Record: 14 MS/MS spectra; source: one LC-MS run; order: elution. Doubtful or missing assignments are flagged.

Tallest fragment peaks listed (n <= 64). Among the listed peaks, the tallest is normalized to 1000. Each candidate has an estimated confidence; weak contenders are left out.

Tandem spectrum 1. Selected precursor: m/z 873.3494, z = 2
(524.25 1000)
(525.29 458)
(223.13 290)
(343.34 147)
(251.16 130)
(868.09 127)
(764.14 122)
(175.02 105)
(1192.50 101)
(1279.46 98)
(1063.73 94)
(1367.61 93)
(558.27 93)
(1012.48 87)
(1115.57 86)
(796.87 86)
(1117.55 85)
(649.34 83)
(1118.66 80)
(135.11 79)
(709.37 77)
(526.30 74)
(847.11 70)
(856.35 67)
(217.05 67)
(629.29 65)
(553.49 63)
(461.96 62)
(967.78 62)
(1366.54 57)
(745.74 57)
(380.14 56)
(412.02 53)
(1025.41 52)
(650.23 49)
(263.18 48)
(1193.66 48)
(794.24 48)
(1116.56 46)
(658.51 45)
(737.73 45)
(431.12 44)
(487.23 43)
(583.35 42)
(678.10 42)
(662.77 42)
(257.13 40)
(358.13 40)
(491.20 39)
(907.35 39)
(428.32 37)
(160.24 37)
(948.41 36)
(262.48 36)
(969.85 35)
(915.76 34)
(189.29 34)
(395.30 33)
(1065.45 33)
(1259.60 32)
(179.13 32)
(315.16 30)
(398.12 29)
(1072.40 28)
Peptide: SYESSEDCSEAAGSPAR
Confidence: 0.90
Competing matches: none close
Matched peaks: 175.02 = y1 | 343.34 = y3 | 487.23 = y5 | 558.27 = y6 | 629.29 = y7 | 948.41 = y10 | 1063.73 = y11 | 1192.50 = y12 | 1279.46 = y13 | 1366.54 = y14 | 251.16 = b2 | 380.14 = b3 | 1117.55 = b10 | 1259.60 = b12 | 223.13 = a2 | 1193.66 = y12+i

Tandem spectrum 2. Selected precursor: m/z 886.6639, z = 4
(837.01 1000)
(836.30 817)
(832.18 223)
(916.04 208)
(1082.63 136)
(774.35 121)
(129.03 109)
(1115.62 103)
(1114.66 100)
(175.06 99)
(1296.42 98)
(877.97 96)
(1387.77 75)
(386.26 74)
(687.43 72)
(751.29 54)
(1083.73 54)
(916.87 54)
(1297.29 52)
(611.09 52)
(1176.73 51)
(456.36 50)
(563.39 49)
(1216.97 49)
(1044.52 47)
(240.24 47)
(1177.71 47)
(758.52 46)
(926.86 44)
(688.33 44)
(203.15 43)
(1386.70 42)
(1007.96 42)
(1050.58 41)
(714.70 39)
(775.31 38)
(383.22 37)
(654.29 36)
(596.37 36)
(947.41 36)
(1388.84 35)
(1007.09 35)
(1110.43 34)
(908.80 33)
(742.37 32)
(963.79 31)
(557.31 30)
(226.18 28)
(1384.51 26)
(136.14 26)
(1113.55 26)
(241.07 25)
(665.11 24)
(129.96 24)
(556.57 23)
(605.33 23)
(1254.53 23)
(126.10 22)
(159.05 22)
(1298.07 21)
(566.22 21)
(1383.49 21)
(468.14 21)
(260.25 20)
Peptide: MAPPQNQWPNYEEKPHMHTDSNHSSIAIQR
Confidence: 0.90
Competing matches: none close
PTMs: none
Matched peaks: 175.06 = y1 | 687.43 = y6 | 774.35 = y7 | 456.36 = y8^2 | 916.04 = y16^2 | 1044.52 = y18^2 | 832.18 = y21^3 | 1296.42 = y22^2 | 1082.63 = y27^3 | 1114.66 = y28^3 | 203.15 = b2 | 1050.58 = b9 | 136.14 = Imm-Y | 159.05 = Imm-W | 775.31 = y7+i

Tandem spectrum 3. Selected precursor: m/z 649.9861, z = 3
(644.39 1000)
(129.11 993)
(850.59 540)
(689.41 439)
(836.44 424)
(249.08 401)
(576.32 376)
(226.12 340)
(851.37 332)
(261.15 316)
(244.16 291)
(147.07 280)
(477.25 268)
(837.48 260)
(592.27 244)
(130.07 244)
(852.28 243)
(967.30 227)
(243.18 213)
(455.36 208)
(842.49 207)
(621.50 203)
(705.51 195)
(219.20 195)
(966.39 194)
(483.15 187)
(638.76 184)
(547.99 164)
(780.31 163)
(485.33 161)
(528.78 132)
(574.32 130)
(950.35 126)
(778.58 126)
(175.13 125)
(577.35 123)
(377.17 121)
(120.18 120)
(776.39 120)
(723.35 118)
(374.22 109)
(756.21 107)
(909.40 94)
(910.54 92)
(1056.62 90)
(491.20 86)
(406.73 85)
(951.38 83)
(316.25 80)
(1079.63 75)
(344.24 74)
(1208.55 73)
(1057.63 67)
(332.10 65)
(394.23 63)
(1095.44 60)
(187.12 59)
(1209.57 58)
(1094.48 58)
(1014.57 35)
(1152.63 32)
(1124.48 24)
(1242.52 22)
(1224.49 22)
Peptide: QHQNTMEDKFIVCLNK
Confidence: 0.90
Competing matches: none close
Matched peaks: 147.07 = y1 | 261.15 = y2 | 374.22 = y3 | 477.25 = y4 | 576.32 = y5 | 689.41 = y6 | 836.44 = y7 | 1079.63 = y9 | 1208.55 = y10 | 394.23 = b3 | 129.11 = y1-18 | 243.18 = y2-18 | 244.16 = y2-17 | 249.08 = b2-17 | 377.17 = b3-17 | 491.20 = b4-17 | 592.27 = b5-17 | 723.35 = b6-17 | 966.39 = b8-18 | 1094.48 = b9-18 | 1095.44 = b9-17 | 1242.52 = b10-17 | 621.50 = b10-18^2 | 120.18 = Imm-F | 577.35 = y5+i | 837.48 = y7+i | 1209.57 = y10+i

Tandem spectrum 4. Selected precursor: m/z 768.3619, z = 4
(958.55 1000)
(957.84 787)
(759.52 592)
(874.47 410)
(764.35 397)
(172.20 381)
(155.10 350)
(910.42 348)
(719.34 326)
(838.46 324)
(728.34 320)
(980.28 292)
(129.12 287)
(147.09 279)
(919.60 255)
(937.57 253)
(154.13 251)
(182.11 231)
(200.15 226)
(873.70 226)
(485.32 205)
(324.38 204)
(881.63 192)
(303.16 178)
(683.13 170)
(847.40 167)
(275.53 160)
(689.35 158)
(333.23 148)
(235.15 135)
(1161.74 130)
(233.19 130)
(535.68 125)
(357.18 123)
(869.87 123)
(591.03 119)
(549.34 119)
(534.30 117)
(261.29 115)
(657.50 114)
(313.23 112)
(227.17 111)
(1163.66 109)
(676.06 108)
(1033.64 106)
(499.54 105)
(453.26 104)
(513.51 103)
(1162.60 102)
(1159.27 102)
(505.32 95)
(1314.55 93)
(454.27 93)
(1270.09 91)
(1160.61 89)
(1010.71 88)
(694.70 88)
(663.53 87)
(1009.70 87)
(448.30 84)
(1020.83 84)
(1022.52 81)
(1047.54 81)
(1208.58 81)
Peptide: QLKESGYCTGHEPDSLEFSTVGGWVSTR
Confidence: 0.80
Competing matches: none close
Matched peaks: 182.11 = y3^2 | 663.53 = y12^2 | 869.87 = y16^2 | 534.30 = b10^2 | 873.70 = b16^2

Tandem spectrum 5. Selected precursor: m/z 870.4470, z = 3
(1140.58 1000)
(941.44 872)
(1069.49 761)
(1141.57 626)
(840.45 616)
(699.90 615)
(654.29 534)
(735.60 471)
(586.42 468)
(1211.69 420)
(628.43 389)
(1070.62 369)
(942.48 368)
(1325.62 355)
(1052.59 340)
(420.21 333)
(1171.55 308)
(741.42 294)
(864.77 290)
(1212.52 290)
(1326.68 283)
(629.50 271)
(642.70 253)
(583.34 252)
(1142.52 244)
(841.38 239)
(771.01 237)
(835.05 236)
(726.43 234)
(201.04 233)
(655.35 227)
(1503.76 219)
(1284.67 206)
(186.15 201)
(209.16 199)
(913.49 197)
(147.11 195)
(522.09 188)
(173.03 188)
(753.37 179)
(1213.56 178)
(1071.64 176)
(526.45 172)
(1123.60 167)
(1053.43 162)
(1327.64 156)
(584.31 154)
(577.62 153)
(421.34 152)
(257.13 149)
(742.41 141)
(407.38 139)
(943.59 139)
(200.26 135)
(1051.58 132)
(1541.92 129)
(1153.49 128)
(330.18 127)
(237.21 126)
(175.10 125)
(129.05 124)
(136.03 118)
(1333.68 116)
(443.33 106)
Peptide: ERDKVLTAEELNAAQTSVAYGCIK
Confidence: 0.90
Competing matches: none close
Matched peaks: 147.11 = y1 | 420.21 = y4 | 583.34 = y5 | 654.29 = y6 | 753.37 = y7 | 840.45 = y8 | 941.44 = y9 | 1069.49 = y10 | 1140.58 = y11 | 1211.69 = y12 | 1325.62 = y13 | 201.04 = b3^2 | 628.43 = b5 | 741.42 = b6 | 913.49 = b8 | 522.09 = b9^2 | 1171.55 = b10 | 586.42 = b10^2 | 1284.67 = b11 | 699.90 = b12^2 | 735.60 = b13^2 | 771.01 = b14^2 | 835.05 = b15^2 | 129.05 = y1-18 | 1051.58 = y10-18 | 726.43 = b13-18^2 | 1153.49 = b10-18 or y22-18^2 | 864.77 = precursor-18^3 | 136.03 = Imm-Y | 655.35 = y6+i | 742.41 = b6+i | 841.38 = y8+i | 942.48 = y9+i | 1070.62 = y10+i | 1141.57 = y11+i | 1212.52 = y12+i | 1326.68 = y13+i

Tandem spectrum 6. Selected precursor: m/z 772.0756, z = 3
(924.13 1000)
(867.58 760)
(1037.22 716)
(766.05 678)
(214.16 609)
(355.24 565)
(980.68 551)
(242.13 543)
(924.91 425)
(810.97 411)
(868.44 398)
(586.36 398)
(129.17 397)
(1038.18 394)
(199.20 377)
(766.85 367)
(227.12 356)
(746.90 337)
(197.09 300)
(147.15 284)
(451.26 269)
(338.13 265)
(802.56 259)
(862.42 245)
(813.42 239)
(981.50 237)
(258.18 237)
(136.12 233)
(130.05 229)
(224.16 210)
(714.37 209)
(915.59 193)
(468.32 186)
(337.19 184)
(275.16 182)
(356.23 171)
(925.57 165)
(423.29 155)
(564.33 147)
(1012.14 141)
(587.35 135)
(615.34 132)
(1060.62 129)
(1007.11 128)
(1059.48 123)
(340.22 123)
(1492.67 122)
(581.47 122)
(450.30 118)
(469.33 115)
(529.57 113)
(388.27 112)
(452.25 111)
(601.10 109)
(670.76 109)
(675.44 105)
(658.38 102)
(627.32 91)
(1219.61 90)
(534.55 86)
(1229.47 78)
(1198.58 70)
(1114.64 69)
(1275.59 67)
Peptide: QLLILLQNCTDEGEREAIQK
Confidence: 0.90
Competing matches: none close
Matched peaks: 147.15 = y1 | 275.16 = y2 | 388.27 = y3 | 1059.48 = y9 | 1275.59 = y11 | 1492.67 = y13 | 746.90 = y13^2 | 810.97 = y14^2 | 867.58 = y15^2 | 924.13 = y16^2 | 980.68 = y17^2 | 1037.22 = y18^2 | 242.13 = b2 | 355.24 = b3 | 468.32 = b4 | 581.47 = b5 | 129.17 = y1-18 | 258.18 = y2-17 | 224.16 = b2-18 | 337.19 = b3-18 | 338.13 = b3-17 | 450.30 = b4-18 | 451.26 = b4-17 | 564.33 = b5-17 | 214.16 = a2 | 766.05 = precursor-18^3 | 356.23 = b3+i | 452.25 = b4-17+i

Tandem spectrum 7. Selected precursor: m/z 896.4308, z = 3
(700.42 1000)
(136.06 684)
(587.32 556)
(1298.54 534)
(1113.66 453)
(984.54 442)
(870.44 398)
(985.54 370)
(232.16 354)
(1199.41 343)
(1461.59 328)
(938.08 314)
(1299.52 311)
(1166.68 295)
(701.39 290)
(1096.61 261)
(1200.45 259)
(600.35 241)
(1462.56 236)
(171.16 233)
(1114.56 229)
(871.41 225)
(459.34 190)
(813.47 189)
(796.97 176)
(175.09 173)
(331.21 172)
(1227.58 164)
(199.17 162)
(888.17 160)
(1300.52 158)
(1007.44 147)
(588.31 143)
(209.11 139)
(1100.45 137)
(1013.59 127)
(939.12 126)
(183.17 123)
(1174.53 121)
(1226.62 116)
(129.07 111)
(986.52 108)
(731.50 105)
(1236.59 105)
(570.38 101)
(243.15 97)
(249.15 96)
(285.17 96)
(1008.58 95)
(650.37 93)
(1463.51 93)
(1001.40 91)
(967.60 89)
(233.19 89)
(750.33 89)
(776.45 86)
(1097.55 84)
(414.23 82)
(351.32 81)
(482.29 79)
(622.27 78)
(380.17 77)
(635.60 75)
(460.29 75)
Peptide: VVNDDCTHEADVYIENGIIQQVGR
Confidence: 0.90
Competing matches: none close
Matched peaks: 175.09 = y1 | 232.16 = y2 | 331.21 = y3 | 459.34 = y4 | 587.32 = y5 | 700.42 = y6 | 813.47 = y7 | 870.44 = y8 | 984.54 = y9 | 1113.66 = y10 | 1226.62 = y11 | 199.17 = b2 | 1199.41 = b11 | 600.35 = b11^2 | 1298.54 = b12 | 1461.59 = b13 | 731.50 = b13^2 | 938.08 = b17^2 | 570.38 = y5-17 | 967.60 = y9-17 | 1096.61 = y10-17 | 171.16 = a2 | 285.17 = a3 | 136.06 = Imm-Y | 460.29 = y4+i | 588.31 = y5+i | 701.39 = y6+i | 871.41 = y8+i | 1097.55 = y10-17+i | 1114.56 = y10+i | 1200.45 = b11+i | 1299.52 = b12+i | 1462.56 = b13+i

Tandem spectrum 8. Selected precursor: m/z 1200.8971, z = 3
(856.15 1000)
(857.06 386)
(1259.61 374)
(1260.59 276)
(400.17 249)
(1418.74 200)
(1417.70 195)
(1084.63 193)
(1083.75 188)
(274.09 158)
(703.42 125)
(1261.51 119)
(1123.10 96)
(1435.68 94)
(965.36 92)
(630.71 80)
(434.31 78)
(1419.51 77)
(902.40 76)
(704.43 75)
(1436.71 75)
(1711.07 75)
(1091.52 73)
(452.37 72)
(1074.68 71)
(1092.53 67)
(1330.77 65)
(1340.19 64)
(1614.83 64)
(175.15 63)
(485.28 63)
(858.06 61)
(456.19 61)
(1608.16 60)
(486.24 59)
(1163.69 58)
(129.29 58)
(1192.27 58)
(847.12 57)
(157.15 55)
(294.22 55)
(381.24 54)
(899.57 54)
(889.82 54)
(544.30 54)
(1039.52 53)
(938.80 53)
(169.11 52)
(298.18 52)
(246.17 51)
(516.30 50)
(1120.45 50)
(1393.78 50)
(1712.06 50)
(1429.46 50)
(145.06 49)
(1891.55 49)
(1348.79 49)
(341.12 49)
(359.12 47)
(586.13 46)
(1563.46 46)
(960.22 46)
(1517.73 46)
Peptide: SGEIPSEQHPGASASPPCASPPVSAPASWDFGVPQR
Confidence: 0.90
Competing matches: none close
Matched peaks: 175.15 = y1 | 400.17 = y3 | 703.42 = y6 | 1091.52 = y9 | 1259.61 = y11 | 1330.77 = y12 | 1417.70 = y13 | 856.15 = y16^2 | 899.57 = y17^2 | 145.06 = b2 | 274.09 = b3 | 965.36 = b9 | 1435.68 = b15 | 902.40 = b19^2 | 157.15 = y1-18 | 1418.74 = b15-17 | 246.17 = a3 | 1083.75 = y21^2 or b23-18^2 | 1436.71 = b15+i

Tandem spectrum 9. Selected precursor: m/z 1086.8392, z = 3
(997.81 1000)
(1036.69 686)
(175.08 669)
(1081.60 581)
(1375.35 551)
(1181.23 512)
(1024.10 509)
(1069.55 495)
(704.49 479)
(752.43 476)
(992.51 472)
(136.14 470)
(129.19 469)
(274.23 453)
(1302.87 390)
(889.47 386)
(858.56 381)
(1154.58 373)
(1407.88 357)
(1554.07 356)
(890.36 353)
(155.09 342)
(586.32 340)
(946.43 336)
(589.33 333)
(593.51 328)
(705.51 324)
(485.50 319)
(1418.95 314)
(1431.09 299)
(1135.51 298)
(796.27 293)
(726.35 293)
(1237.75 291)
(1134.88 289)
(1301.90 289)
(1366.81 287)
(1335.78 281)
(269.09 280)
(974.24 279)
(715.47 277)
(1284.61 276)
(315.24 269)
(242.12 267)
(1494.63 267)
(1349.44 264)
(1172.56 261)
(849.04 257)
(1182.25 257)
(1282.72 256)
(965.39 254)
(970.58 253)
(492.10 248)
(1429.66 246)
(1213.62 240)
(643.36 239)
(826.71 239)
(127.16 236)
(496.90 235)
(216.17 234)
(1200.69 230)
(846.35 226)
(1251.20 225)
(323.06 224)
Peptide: GPGGPGSFELWQVQCAQSFQAGHHYWEVR
Confidence: 0.90
Competing matches: none close
Matched peaks: 175.08 = y1 | 274.23 = y2 | 589.33 = y4 | 752.43 = y5 | 889.47 = y6 | 1154.58 = y9 | 1282.72 = y10 | 1429.66 = y11 | 715.47 = y11^2 | 858.56 = y14^2 | 974.24 = y16^2 | 1301.90 = y21^2 | 1375.35 = y22^2 | 1418.95 = y23^2 | 946.43 = y23^3 | 997.81 = y25^3 | 155.09 = b2 | 269.09 = b4 | 1213.62 = b12 | 1335.78 = b25^2 | 127.16 = a2 | 1284.61 = a13 | 136.14 = Imm-Y

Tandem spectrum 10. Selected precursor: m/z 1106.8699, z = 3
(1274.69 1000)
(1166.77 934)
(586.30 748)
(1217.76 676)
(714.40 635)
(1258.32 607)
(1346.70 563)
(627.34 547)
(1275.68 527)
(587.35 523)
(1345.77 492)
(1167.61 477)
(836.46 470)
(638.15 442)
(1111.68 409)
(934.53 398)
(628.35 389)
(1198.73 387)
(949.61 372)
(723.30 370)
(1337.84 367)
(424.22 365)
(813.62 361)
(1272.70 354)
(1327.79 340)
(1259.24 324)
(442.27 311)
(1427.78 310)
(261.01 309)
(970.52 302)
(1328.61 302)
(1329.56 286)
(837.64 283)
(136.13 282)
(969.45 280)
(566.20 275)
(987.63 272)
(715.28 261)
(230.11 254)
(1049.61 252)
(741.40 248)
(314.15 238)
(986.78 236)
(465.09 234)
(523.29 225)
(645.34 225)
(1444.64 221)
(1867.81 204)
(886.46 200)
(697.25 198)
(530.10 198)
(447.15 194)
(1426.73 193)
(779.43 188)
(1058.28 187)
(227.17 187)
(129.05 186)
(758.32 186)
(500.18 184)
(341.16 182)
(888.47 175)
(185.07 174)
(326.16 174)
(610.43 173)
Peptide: ETTQNALQTPCYTPYYVAPEVLGPEKYDK
Confidence: 0.90
Competing matches: none close
Matched peaks: 779.43 = y6 | 836.46 = y7 | 949.61 = y8 | 1274.69 = y11 | 638.15 = y11^2 | 1345.77 = y12 | 1444.64 = y13 | 1867.81 = y16 | 934.53 = y16^2 | 1166.77 = y20^2 | 1337.84 = y23^2 | 645.34 = b6 | 758.32 = b7 | 886.46 = b8 | 129.05 = y1-18 | 1426.73 = y13-18 | 314.15 = b3-18 | 442.27 = b4-18 | 627.34 = b6-18 | 741.40 = b7-17 | 969.45 = b9-18 | 970.52 = b9-17 | 987.63 = b17^2 or b9 | 136.13 = Imm-Y | 837.64 = y7+i | 1275.68 = y11+i

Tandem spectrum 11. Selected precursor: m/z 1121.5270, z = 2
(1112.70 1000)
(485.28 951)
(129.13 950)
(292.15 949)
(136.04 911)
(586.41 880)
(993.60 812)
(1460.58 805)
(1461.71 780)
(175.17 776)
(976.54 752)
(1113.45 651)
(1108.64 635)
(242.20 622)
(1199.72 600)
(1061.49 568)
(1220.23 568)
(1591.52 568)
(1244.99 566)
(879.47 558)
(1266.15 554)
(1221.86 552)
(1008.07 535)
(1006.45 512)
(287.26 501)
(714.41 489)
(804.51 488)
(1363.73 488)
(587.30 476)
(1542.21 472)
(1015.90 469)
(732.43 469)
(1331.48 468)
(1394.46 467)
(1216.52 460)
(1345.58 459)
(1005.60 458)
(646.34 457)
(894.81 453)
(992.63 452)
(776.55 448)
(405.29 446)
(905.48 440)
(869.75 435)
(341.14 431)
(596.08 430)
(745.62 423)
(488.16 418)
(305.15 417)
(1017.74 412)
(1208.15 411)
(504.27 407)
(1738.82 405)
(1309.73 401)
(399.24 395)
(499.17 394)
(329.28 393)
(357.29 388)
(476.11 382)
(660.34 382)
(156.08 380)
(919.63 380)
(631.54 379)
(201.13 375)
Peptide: YGALVFMDECHATGFLGPTGR
Confidence: 0.90
Competing matches: none close
Matched peaks: 175.17 = y1 | 804.51 = y8 | 905.48 = y9 | 976.54 = y10 | 1113.45 = y11 | 1216.52 = y12 | 1345.58 = y13 | 1460.58 = y14 | 1591.52 = y15 | 1738.82 = y16 | 919.63 = y17^2 | 292.15 = b3 | 405.29 = b4 | 504.27 = b5 | 1112.70 = precursor-18^2 | 1461.71 = y14+i

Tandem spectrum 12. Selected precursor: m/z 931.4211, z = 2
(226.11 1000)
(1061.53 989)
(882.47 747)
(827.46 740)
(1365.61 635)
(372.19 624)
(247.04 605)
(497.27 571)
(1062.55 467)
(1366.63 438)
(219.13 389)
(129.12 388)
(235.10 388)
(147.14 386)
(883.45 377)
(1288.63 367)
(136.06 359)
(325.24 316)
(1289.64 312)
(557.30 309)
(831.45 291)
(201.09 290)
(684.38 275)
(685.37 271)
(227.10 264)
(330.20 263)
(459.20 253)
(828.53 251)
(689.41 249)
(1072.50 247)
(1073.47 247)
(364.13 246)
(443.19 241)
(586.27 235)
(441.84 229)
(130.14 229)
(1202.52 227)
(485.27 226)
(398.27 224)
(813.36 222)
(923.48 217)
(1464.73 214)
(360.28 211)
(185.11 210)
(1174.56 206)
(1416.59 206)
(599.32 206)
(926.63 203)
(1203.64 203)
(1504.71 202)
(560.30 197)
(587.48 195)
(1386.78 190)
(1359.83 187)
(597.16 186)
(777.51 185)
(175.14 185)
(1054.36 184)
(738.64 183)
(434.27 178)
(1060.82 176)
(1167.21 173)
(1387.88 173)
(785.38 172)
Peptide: GDPQVYEELFSYSCPK
Confidence: 0.90
Competing matches: none close
Matched peaks: 147.14 = y1 | 434.27 = y4 | 597.16 = y5 | 684.38 = y6 | 831.45 = y7 | 1073.47 = y9 | 1202.52 = y10 | 1365.61 = y11 | 1464.73 = y12 | 398.27 = b4 | 497.27 = b5 | 129.12 = y1-18 | 226.11 = y2-18 | 330.20 = y3-17 | 813.36 = y7-18 | 136.06 = Imm-Y | 1203.64 = y10+i | 1366.63 = y11+i

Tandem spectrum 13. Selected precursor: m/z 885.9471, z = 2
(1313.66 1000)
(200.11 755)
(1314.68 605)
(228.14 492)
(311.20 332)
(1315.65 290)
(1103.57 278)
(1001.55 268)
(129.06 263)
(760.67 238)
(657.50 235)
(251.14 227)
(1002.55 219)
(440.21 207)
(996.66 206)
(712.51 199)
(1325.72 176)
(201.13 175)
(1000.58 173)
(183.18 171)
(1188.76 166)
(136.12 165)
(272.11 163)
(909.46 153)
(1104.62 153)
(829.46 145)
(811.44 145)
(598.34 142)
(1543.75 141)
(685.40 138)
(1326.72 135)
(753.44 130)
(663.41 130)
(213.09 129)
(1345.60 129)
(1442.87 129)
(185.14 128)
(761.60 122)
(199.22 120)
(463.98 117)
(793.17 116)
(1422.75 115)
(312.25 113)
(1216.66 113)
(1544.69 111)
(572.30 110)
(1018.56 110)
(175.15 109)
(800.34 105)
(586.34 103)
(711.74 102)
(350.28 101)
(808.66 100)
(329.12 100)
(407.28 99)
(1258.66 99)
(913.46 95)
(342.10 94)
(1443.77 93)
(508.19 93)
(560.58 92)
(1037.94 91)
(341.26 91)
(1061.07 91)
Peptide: NITEPLCSLDINWPR
Confidence: 0.90
Competing matches: none close
Matched peaks: 175.15 = y1 | 272.11 = y2 | 572.30 = y4 | 685.40 = y5 | 800.34 = y6 | 913.46 = y7 | 1000.58 = y8 | 1103.57 = y9 | 1216.66 = y10 | 1313.66 = y11 | 657.50 = y11^2 | 1442.87 = y12 | 1543.75 = y13 | 228.14 = b2 | 329.12 = b3 | 311.20 = b3-18 | 753.44 = b7-18 | 200.11 = a2 | 440.21 = b4-18 or y3-18 | 1104.62 = y9+i | 1314.68 = y11+i | 1443.77 = y12+i | 1544.69 = y13+i

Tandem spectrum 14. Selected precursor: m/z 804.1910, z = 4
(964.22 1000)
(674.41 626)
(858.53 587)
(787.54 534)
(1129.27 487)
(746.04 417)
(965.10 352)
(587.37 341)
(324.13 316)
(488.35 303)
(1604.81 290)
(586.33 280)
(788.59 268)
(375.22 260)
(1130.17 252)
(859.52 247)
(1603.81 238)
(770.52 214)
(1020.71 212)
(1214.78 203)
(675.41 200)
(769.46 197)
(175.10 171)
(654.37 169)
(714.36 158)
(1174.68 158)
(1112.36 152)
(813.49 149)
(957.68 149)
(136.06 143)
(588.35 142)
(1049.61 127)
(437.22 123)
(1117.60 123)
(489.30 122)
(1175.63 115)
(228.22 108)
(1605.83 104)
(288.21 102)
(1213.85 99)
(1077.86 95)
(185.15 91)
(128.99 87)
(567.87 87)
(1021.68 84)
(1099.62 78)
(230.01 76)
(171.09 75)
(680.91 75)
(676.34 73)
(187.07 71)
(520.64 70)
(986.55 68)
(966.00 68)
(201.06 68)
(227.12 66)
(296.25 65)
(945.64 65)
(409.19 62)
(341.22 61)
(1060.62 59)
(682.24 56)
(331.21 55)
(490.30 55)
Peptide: LTNLNVDRNHLEALPPEIGGCVALSVLSLR
Confidence: 0.90
Competing matches: none close
Matched peaks: 175.10 = y1 | 288.21 = y2 | 375.22 = y3 | 488.35 = y4 | 587.37 = y5 | 674.41 = y6 | 787.54 = y7 | 858.53 = y8 | 957.68 = y9 | 1060.62 = y10 | 1117.60 = y11 | 1174.68 = y12 | 520.64 = b9^2 | 746.04 = b13^2 | 1603.81 = b14 | 567.87 = b15^3 | 964.22 = b17^2 | 1020.71 = b18^2 | 680.91 = b18^3 | 1077.86 = b20^2 | 1129.27 = b21^2 | 769.46 = y7-18 | 1099.62 = y11-18 | 187.07 = a2 | 770.52 = b7 or y7-17 | 1213.85 = y23-18^2 or b23^2 | 489.30 = y4+i | 588.35 = y5+i | 675.41 = y6+i | 788.59 = y7+i | 859.52 = y8+i | 1175.63 = y12+i | 1604.81 = b14+i

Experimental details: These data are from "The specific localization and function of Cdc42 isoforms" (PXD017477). The sample is from Homo sapiens. The study asks whether the two splice isoforms of CDC42, the ubiquitous (CDC42u) and the brain isoform (CDC42b), bind different partners. GFP-tagged constitutively active forms of each isoform, and a GFP-only control, were expressed in HEK cells and pulled down with GFP-Trap beads. Co-precipitated proteins were identified by LC-MS/MS with 4 replicates per condition. GFP-Trap pull-down from transfected HEK cell lysates, on-bead trypsin/LysC digestion, C18 StageTip desalting; nanoLC C18 50 cm, 100 min gradient, Orbitrap Fusion with HCD and ion-trap MS/MS; Sequest HT/Proteome Discoverer search results (.msf). Sample conditions: strain: HEK; material: cell lysate; extract: GFP-Trap immunoprecipitation, on-bead trypsin/LysC digest; time: 2 days after transfection. Proteins were digested with trypsin. Instrument: Orbitrap Fusion, HCD. Fragments were measured at unit resolution, so match them within 0.5 m/z.